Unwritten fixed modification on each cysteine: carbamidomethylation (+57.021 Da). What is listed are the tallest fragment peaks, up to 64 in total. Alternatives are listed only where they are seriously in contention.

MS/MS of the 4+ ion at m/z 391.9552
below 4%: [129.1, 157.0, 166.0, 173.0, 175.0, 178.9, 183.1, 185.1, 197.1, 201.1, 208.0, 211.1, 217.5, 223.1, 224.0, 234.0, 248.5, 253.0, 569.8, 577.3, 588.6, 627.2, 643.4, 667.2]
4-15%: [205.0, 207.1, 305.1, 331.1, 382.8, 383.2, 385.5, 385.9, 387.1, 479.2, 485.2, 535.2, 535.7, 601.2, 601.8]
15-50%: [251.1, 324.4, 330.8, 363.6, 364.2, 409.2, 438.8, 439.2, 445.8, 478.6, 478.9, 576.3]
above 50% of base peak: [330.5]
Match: IHIPDAHGDLSPHR (0.99)
Theoretical neutral mass: 1563.7906 Da
Explained intensity: 52%
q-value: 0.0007
Observed mass: 1563.792 Da
Order not shown by the fragments: I1-H2, P4-D5, H7-D9, P12-R14
Ions assigned: 205.0 y3^2 | 251.1 b2 | 305.1 y5^2 | 324.4 b6^2 | 330.5 y9^3 | 364.2 b3 | 409.2 y3 | 439.2 y12^3 | 478.9 b9^2 | 535.2 b10^2 | 569.8 b11-H2O^2 | 576.3 b5 | 577.3 b5 iso1 | 601.2 y11^2

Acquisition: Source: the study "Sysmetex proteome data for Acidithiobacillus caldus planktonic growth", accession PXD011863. The specimen is from Acidithiobacillus caldus. Cleavage enzyme: trypsin. Source instrument: LTQ Orbitrap Elite. Fragment m/z values are accurate only to about 0.5.